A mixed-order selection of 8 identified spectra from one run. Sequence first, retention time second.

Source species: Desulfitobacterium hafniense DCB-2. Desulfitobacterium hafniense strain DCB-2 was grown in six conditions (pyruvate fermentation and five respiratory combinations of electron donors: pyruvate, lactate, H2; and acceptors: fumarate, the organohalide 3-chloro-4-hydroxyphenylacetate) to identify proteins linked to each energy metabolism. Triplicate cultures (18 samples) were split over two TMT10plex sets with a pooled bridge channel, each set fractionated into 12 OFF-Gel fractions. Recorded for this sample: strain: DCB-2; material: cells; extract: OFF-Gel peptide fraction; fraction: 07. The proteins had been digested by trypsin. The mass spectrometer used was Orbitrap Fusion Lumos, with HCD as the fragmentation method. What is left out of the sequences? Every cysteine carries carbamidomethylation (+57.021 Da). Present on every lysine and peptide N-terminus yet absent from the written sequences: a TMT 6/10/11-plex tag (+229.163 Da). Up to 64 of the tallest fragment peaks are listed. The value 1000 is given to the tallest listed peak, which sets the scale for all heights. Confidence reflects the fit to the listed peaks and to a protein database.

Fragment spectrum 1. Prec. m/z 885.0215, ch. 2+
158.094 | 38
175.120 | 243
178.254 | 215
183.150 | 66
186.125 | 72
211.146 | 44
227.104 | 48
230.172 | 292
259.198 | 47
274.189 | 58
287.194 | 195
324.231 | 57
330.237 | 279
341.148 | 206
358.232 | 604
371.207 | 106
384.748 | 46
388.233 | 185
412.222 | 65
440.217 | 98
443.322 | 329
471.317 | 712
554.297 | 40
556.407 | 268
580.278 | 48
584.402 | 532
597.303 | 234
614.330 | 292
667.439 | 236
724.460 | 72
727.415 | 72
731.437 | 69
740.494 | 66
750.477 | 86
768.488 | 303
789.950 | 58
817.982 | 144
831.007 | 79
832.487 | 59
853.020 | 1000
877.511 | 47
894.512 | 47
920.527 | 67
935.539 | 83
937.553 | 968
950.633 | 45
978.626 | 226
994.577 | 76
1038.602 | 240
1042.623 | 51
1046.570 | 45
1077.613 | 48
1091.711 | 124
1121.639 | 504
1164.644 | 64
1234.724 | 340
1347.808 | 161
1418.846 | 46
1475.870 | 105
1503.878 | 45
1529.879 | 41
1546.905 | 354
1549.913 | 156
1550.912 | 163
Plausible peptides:
* GALLM[Oxidation]TPLLPENVR	confident
Labelled peaks:
158.094 | 38 y1-17
175.120 | 243 y1
178.254 | 215 ?
183.150 | 66 int PL-28
186.125 | 72 ?
211.146 | 44 int PL
227.104 | 48 int PE
230.172 | 292 cleaved tag
259.198 | 47 a1
274.189 | 58 y2
287.194 | 195 b1
324.231 | 57 int PLL
330.237 | 279 a2
341.148 | 206 int PEN
358.232 | 604 b2
371.207 | 106 y3-17
384.748 | 46 ?
388.233 | 185 y3
412.222 | 65 ?
440.217 | 98 int PENV
443.322 | 329 a3
471.317 | 712 b3
554.297 | 40 ?
556.407 | 268 a4
580.278 | 48 ?
584.402 | 532 b4
597.303 | 234 y5-17
614.330 | 292 y5
667.439 | 236 b5-64
724.460 | 72 ?
727.415 | 72 y6
731.437 | 69 b5
740.494 | 66 ?
750.477 | 86 ?
768.488 | 303 b6-64
789.950 | 58 ?
817.982 | 144 ?
831.007 | 79 ?
832.487 | 59 b6
853.020 | 1000 prec-64^2
877.511 | 47 ?
894.512 | 47 ?
920.527 | 67 y8-17
935.539 | 83 ?
937.553 | 968 y8
950.633 | 45 ?
978.626 | 226 b8-64
994.577 | 76 ?
1038.602 | 240 y9
1042.623 | 51 b8
1046.570 | 45 ?
1077.613 | 48 ?
1091.711 | 124 b9-64
1121.639 | 504 y10-64
1164.644 | 64 ?
1234.724 | 340 y11-64
1347.808 | 161 y12-64
1418.846 | 46 y13-64
1475.870 | 105 ?
1503.878 | 45 ?
1529.879 | 41 ?
1546.905 | 354 ?
1549.913 | 156 ?
1550.912 | 163 ?
RT: 102.1 min

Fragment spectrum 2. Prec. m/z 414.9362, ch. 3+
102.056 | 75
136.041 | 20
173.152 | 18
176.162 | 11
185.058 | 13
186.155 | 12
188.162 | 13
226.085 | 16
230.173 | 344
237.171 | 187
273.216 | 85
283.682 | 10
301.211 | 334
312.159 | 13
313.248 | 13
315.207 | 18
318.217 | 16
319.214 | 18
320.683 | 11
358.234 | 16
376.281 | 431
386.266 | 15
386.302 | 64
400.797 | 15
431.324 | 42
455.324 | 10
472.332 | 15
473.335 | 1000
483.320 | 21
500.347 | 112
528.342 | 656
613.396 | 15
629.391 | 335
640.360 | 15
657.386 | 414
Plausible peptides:
* ALNELPK	confident
Labelled peaks:
102.056 | 75 immonium E
136.041 | 20 ?
173.152 | 18 ?
176.162 | 11 ?
185.058 | 13 ?
186.155 | 12 ?
188.162 | 13 ?
226.085 | 16 ?
230.173 | 344 cleaved tag
237.171 | 187 y2^2
273.216 | 85 a1
283.682 | 10 ?
301.211 | 334 b1
312.159 | 13 ?
313.248 | 13 ?
315.207 | 18 ?
318.217 | 16 ?
319.214 | 18 ?
320.683 | 11 ?
358.234 | 16 y4^2
376.281 | 431 y1
386.266 | 15 ?
386.302 | 64 a2
400.797 | 15 ?
431.324 | 42 ?
455.324 | 10 y2-18
472.332 | 15 ?
473.335 | 1000 y2
483.320 | 21 ?
500.347 | 112 a3
528.342 | 656 b3
613.396 | 15 ?
629.391 | 335 a4
640.360 | 15 b4-17
657.386 | 414 b4
RT: 77.1 min

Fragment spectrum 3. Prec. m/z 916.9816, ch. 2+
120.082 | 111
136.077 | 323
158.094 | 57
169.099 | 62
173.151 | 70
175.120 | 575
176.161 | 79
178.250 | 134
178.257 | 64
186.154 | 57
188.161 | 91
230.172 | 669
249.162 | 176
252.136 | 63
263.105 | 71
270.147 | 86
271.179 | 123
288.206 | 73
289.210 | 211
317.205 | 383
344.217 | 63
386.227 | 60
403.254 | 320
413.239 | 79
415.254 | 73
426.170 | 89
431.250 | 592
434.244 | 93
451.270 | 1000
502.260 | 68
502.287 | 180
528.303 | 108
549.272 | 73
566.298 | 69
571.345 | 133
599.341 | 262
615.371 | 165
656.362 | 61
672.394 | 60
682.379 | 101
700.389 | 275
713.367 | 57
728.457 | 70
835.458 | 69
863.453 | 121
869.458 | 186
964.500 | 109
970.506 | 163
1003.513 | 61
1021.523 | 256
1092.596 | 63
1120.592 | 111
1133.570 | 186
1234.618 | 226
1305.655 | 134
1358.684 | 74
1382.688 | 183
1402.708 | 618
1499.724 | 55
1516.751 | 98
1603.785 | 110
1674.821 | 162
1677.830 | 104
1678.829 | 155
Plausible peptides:
* SNPATYTGVFDYIR	confident
Labelled peaks:
120.082 | 111 immonium F
136.077 | 323 immonium Y
158.094 | 57 y1-17
169.099 | 62 int PA
173.151 | 70 ?
175.120 | 575 y1
176.161 | 79 ?
178.250 | 134 ?
178.257 | 64 ?
186.154 | 57 ?
188.161 | 91 ?
230.172 | 669 cleaved tag
249.162 | 176 ?
252.136 | 63 int PAT-18
263.105 | 71 int FD
270.147 | 86 int PAT
271.179 | 123 y2-17
288.206 | 73 y2
289.210 | 211 a1
317.205 | 383 b1
344.217 | 63 ?
386.227 | 60 ?
403.254 | 320 a2
413.239 | 79 b2-18
415.254 | 73 ?
426.170 | 89 int FDY
431.250 | 592 b2
434.244 | 93 y3-17
451.270 | 1000 y3
502.260 | 68 ?
502.287 | 180 ?
528.303 | 108 b3
549.272 | 73 y4-17
566.298 | 69 y4
571.345 | 133 a4
599.341 | 262 b4
615.371 | 165 ?
656.362 | 61 ?
672.394 | 60 a5
682.379 | 101 b5-18
700.389 | 275 b5
713.367 | 57 y5
728.457 | 70 ?
835.458 | 69 a6
863.453 | 121 b6
869.458 | 186 y7
964.500 | 109 b7
970.506 | 163 y8
1003.513 | 61 b8-18
1021.523 | 256 b8
1092.596 | 63 a9
1120.592 | 111 b9
1133.570 | 186 y9
1234.618 | 226 y10
1305.655 | 134 y11
1358.684 | 74 ?
1382.688 | 183 b11
1402.708 | 618 y12
1499.724 | 55 y13-17
1516.751 | 98 y13
1603.785 | 110 ?
1674.821 | 162 ?
1677.830 | 104 ?
1678.829 | 155 ?
RT: 99.1 min

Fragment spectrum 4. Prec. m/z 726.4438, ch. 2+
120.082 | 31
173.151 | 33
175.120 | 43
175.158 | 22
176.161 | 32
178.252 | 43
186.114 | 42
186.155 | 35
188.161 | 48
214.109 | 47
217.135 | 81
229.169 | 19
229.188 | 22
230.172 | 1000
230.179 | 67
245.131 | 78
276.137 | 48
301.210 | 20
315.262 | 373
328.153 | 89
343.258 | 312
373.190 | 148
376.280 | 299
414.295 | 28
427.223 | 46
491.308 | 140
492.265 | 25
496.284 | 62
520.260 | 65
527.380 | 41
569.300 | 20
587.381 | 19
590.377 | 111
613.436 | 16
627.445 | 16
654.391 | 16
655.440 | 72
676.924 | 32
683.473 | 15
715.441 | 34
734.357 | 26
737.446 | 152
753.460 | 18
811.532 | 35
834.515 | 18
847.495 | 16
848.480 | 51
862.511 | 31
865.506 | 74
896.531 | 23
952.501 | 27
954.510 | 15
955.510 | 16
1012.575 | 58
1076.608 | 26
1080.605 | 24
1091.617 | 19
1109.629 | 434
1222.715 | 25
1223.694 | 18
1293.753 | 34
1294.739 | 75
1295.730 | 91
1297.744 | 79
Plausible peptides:
* IPFQFVDK	confident
Labelled peaks:
120.082 | 31 immonium F
173.151 | 33 ?
175.120 | 43 ?
175.158 | 22 ?
176.161 | 32 ?
178.252 | 43 ?
186.114 | 42 ?
186.155 | 35 ?
188.161 | 48 ?
214.109 | 47 ?
217.135 | 81 int PF-28
229.169 | 19 ?
229.188 | 22 ?
230.172 | 1000 cleaved tag
230.179 | 67 ?
245.131 | 78 int PF
276.137 | 48 int FQ
301.210 | 20 ?
315.262 | 373 a1
328.153 | 89 ?
343.258 | 312 b1
373.190 | 148 int PFQ
376.280 | 299 y1
414.295 | 28 ?
427.223 | 46 ?
491.308 | 140 y2
492.265 | 25 ?
496.284 | 62 ?
520.260 | 65 int PFQF
527.380 | 41 ?
569.300 | 20 ?
587.381 | 19 b3
590.377 | 111 y3
613.436 | 16 ?
627.445 | 16 ?
654.391 | 16 ?
655.440 | 72 ?
676.924 | 32 ?
683.473 | 15 ?
715.441 | 34 b4
734.357 | 26 int PFQFVD
737.446 | 152 y4
753.460 | 18 ?
811.532 | 35 ?
834.515 | 18 a5
847.495 | 16 y5-18
848.480 | 51 y5-17
862.511 | 31 b5
865.506 | 74 y5
896.531 | 23 ?
952.501 | 27 ?
954.510 | 15 ?
955.510 | 16 ?
1012.575 | 58 y6
1076.608 | 26 b7
1080.605 | 24 ?
1091.617 | 19 y7-18
1109.629 | 434 y7
1222.715 | 25 ?
1223.694 | 18 ?
1293.753 | 34 ?
1294.739 | 75 ?
1295.730 | 91 ?
1297.744 | 79 ?
RT: 105.7 min

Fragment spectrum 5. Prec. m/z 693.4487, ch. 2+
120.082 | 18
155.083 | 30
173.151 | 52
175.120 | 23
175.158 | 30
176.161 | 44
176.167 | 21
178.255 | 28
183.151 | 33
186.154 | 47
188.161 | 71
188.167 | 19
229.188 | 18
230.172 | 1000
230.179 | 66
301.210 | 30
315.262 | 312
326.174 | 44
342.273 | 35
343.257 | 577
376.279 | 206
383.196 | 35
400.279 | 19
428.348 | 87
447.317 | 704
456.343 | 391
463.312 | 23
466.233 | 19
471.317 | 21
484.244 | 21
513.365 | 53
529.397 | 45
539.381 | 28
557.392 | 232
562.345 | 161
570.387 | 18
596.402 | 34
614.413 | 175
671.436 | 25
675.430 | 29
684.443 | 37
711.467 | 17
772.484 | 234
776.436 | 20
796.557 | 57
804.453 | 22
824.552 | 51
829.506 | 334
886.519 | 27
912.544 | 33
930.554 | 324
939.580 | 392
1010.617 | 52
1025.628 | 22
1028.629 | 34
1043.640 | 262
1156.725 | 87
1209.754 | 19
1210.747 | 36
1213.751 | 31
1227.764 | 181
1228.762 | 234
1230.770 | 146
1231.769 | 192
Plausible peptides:
* LLTGPLDAK	confident
Labelled peaks:
120.082 | 18 ?
155.083 | 30 int GP
173.151 | 52 ?
175.120 | 23 ?
175.158 | 30 ?
176.161 | 44 ?
176.167 | 21 ?
178.255 | 28 ?
183.151 | 33 ?
186.154 | 47 ?
188.161 | 71 ?
188.167 | 19 ?
229.188 | 18 ?
230.172 | 1000 cleaved tag
230.179 | 66 ?
301.210 | 30 ?
315.262 | 312 a1
326.174 | 44 int PLD
342.273 | 35 ?
343.257 | 577 b1
376.279 | 206 y1
383.196 | 35 int GPLD
400.279 | 19 ?
428.348 | 87 a2
447.317 | 704 y2
456.343 | 391 b2
463.312 | 23 ?
466.233 | 19 ?
471.317 | 21 ?
484.244 | 21 ?
513.365 | 53 ?
529.397 | 45 a3
539.381 | 28 b3-18
557.392 | 232 b3
562.345 | 161 y3
570.387 | 18 ?
596.402 | 34 b4-18
614.413 | 175 b4
671.436 | 25 ?
675.430 | 29 y4
684.443 | 37 prec-18^2
711.467 | 17 b5
772.484 | 234 y5
776.436 | 20 ?
796.557 | 57 a6
804.453 | 22 ?
824.552 | 51 b6
829.506 | 334 y6
886.519 | 27 ?
912.544 | 33 y7-18
930.554 | 324 y7
939.580 | 392 b7
1010.617 | 52 b8
1025.628 | 22 y8-18
1028.629 | 34 ?
1043.640 | 262 y8
1156.725 | 87 ?
1209.754 | 19 ?
1210.747 | 36 ?
1213.751 | 31 ?
1227.764 | 181 ?
1228.762 | 234 ?
1230.770 | 146 ?
1231.769 | 192 ?
RT: 94.0 min

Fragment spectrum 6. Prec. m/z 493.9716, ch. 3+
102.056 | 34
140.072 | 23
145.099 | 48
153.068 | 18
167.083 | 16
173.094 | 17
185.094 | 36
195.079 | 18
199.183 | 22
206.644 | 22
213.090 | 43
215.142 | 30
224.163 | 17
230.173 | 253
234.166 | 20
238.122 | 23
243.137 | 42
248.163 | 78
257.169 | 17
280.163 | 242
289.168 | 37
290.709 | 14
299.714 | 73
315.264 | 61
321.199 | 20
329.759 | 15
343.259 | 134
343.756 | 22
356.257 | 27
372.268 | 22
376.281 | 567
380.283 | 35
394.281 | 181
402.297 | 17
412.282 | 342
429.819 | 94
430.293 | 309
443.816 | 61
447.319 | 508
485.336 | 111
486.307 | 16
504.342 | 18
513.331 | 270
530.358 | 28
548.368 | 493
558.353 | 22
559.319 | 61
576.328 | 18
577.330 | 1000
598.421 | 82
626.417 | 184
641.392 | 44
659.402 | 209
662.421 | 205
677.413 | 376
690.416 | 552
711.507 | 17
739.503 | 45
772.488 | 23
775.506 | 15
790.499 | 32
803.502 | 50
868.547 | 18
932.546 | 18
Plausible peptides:
* ISM[Oxidation]LLETAK	confident
Labelled peaks:
102.056 | 34 immonium E
140.072 | 23 ?
145.099 | 48 int TA-28
153.068 | 18 ?
167.083 | 16 ?
173.094 | 17 int TA
185.094 | 36 ?
195.079 | 18 ?
199.183 | 22 ?
206.644 | 22 ?
213.090 | 43 ?
215.142 | 30 int LE-28
224.163 | 17 y2^2
230.173 | 253 cleaved tag
234.166 | 20 ?
238.122 | 23 ?
243.137 | 42 int LE
248.163 | 78 ?
257.169 | 17 ?
280.163 | 242 ?
289.168 | 37 ?
290.709 | 14 ?
299.714 | 73 ?
315.264 | 61 a1
321.199 | 20 ?
329.759 | 15 ?
343.259 | 134 b1
343.756 | 22 ?
356.257 | 27 ?
372.268 | 22 ?
376.281 | 567 y1
380.283 | 35 ?
394.281 | 181 ?
402.297 | 17 a2
412.282 | 342 b2-18
429.819 | 94 ?
430.293 | 309 b2
443.816 | 61 ?
447.319 | 508 y2
485.336 | 111 ?
486.307 | 16 ?
504.342 | 18 ?
513.331 | 270 b3-64
530.358 | 28 y3-18
548.368 | 493 y3
558.353 | 22 ?
559.319 | 61 b3-18
576.328 | 18 ?
577.330 | 1000 b3
598.421 | 82 ?
626.417 | 184 b4-64
641.392 | 44 ?
659.402 | 209 y4-18
662.421 | 205 a4
677.413 | 376 y4
690.416 | 552 b4
711.507 | 17 ?
739.503 | 45 b5-64
772.488 | 23 y5-18
775.506 | 15 a5
790.499 | 32 y5
803.502 | 50 b5
868.547 | 18 b6-64
932.546 | 18 b6
RT: 95.7 min

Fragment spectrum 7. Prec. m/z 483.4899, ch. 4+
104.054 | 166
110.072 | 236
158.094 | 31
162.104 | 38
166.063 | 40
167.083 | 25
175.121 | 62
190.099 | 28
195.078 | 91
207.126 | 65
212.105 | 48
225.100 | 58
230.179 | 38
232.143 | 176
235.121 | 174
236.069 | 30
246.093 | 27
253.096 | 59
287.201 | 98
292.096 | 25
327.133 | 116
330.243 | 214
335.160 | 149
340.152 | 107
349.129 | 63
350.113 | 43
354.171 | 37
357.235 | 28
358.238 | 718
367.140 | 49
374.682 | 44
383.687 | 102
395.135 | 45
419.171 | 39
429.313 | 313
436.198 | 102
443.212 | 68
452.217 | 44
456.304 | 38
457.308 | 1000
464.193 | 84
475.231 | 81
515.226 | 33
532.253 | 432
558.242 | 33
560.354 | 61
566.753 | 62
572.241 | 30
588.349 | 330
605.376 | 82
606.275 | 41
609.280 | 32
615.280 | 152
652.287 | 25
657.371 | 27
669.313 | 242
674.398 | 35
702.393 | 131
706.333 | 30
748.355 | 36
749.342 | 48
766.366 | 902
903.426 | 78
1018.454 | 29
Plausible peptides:
* GAVMNPNDHPHGGGEGR	confident
Labelled peaks:
104.054 | 166 immonium M
110.072 | 236 immonium H
158.094 | 31 y1-17
162.104 | 38 ?
166.063 | 40 ?
167.083 | 25 ?
175.121 | 62 y1
190.099 | 28 ?
195.078 | 91 ?
207.126 | 65 int HP-28
212.105 | 48 int NP
225.100 | 58 int DH-28
230.179 | 38 ?
232.143 | 176 y2
235.121 | 174 int HP
236.069 | 30 ?
246.093 | 27 int MN
253.096 | 59 int DH
287.201 | 98 ?
292.096 | 25 ?
327.133 | 116 int PND
330.243 | 214 ?
335.160 | 149 y7^2
340.152 | 107 y10^3
349.129 | 63 ?
350.113 | 43 ?
354.171 | 37 ?
357.235 | 28 ?
358.238 | 718 ?
367.140 | 49 int NDH
374.682 | 44 y8-18^2
383.687 | 102 y8^2
395.135 | 45 ?
419.171 | 39 ?
429.313 | 313 ?
436.198 | 102 ?
443.212 | 68 y9-18^2
452.217 | 44 y9^2
456.304 | 38 ?
457.308 | 1000 ?
464.193 | 84 int PNDH
475.231 | 81 y5
515.226 | 33 y6-17
532.253 | 432 y6
558.242 | 33 y11-17^2
560.354 | 61 ?
566.753 | 62 y11^2
572.241 | 30 ?
588.349 | 330 b4
605.376 | 82 ?
606.275 | 41 y12-18^2
609.280 | 32 ?
615.280 | 152 y12^2
652.287 | 25 y7-17
657.371 | 27 ?
669.313 | 242 y7
674.398 | 35 ?
702.393 | 131 b5
706.333 | 30 ?
748.355 | 36 y8-18
749.342 | 48 y8-17
766.366 | 902 y8
903.426 | 78 y9
1018.454 | 29 y10
RT: 44.0 min

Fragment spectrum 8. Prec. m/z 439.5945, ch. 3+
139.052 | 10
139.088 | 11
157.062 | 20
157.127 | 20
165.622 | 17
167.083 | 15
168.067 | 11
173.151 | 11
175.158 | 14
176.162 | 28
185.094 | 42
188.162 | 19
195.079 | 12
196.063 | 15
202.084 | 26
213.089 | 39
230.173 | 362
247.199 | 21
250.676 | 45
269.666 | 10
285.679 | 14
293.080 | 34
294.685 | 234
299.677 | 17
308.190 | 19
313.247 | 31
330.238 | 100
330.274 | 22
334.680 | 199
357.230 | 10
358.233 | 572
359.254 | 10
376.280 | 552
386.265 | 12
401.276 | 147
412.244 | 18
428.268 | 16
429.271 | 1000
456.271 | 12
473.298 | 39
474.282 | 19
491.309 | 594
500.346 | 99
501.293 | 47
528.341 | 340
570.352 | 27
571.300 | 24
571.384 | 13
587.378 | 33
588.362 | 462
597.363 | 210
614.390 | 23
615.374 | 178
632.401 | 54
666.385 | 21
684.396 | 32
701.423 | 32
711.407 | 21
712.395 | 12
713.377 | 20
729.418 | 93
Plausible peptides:
* QAVSNPDK	confident
Labelled peaks:
139.052 | 10 ?
139.088 | 11 ?
157.062 | 20 ?
157.127 | 20 ?
165.622 | 17 ?
167.083 | 15 ?
168.067 | 11 ?
173.151 | 11 ?
175.158 | 14 ?
176.162 | 28 ?
185.094 | 42 int PD-28
188.162 | 19 ?
195.079 | 12 ?
196.063 | 15 ?
202.084 | 26 int SN
213.089 | 39 int PD
230.173 | 362 cleaved tag
247.199 | 21 ?
250.676 | 45 ?
269.666 | 10 ?
285.679 | 14 y3-18^2
293.080 | 34 ?
294.685 | 234 y3^2
299.677 | 17 ?
308.190 | 19 ?
313.247 | 31 ?
330.238 | 100 a1
330.274 | 22 ?
334.680 | 199 ?
357.230 | 10 ?
358.233 | 572 b1
359.254 | 10 y1-17
376.280 | 552 y1
386.265 | 12 ?
401.276 | 147 a2
412.244 | 18 b2-17
428.268 | 16 ?
429.271 | 1000 b2
456.271 | 12 ?
473.298 | 39 y2-18
474.282 | 19 y2-17
491.309 | 594 y2
500.346 | 99 a3
501.293 | 47 ?
528.341 | 340 b3
570.352 | 27 y3-18
571.300 | 24 ?
571.384 | 13 ?
587.378 | 33 a4
588.362 | 462 y3
597.363 | 210 b4-18
614.390 | 23 ?
615.374 | 178 b4
632.401 | 54 ?
666.385 | 21 ?
684.396 | 32 y4-18
701.423 | 32 a5
711.407 | 21 b5-18
712.395 | 12 b5-17
713.377 | 20 ?
729.418 | 93 b5
RT: 51.3 min